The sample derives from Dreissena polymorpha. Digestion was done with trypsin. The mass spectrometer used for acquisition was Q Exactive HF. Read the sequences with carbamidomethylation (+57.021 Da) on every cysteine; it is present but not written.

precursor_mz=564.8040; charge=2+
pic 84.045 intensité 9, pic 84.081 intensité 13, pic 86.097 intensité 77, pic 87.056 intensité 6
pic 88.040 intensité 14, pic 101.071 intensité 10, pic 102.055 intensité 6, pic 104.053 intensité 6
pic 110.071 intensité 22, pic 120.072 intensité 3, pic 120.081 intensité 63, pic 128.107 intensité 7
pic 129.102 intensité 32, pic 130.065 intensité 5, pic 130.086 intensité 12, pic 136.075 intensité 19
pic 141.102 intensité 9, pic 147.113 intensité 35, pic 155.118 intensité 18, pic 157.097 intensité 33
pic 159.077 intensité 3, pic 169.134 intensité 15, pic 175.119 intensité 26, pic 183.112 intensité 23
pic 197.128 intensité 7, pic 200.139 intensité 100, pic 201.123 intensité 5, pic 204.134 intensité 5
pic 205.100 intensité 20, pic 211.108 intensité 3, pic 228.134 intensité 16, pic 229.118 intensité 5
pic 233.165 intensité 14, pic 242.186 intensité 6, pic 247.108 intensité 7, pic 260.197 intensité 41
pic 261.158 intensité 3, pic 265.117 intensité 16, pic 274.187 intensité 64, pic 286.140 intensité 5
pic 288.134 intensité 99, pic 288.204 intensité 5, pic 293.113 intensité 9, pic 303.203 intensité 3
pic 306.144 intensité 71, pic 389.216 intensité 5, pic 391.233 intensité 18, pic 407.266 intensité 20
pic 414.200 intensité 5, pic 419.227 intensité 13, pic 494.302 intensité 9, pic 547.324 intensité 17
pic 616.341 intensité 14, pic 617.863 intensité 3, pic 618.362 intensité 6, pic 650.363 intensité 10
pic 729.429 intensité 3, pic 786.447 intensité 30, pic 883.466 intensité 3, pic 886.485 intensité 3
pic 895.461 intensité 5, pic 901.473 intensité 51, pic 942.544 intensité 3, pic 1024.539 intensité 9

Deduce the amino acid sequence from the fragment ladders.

Neutral precursor mass: 1127.593 Da, from m/z 564.8040 at charge 2+.

y ions: C-terminus first, starting mass water plus a proton (19.018):
y1 175.119: +156.101 = R
y2 274.187: +99.068 = V
y3 389.216: +115.029 = D
y5 616.341: +227.125 = maybe A + R, or L/I + N, or Q + V; order not shown
y6 729.429: +113.088 = L/I
y7 786.447: +57.018 = G
y8 901.473: +115.026 = D
From the final y ion to the whole peptide (MH+): 227.13 = maybe A + R, or L/I + N, or Q + V; order not shown

Result: [gap 227.13]DGL[gap 227.125]DVR, incomplete where a mass is shown. Any L could be I.

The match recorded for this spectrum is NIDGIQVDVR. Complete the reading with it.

227.13 = NI (calculated 227.127)
227.125 = QV (calculated 227.127)
Peptide mass: 1127.593 Da (calculated).

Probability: 99%
Fragment matches:
imm. Q-NH3 84.05
imm. L/I 86.10
a1 87.06
imm. D 88.04
imm. Q 101.07
y1 175.12
a2 200.14
b2-NH3 211.11
b2 228.13
y2 274.19
internal IDG 286.14
y3 389.22
internal DGIQ 414.20
y5 616.34
y6 729.43
y7 786.45
y8-H2O 883.47
y8 901.47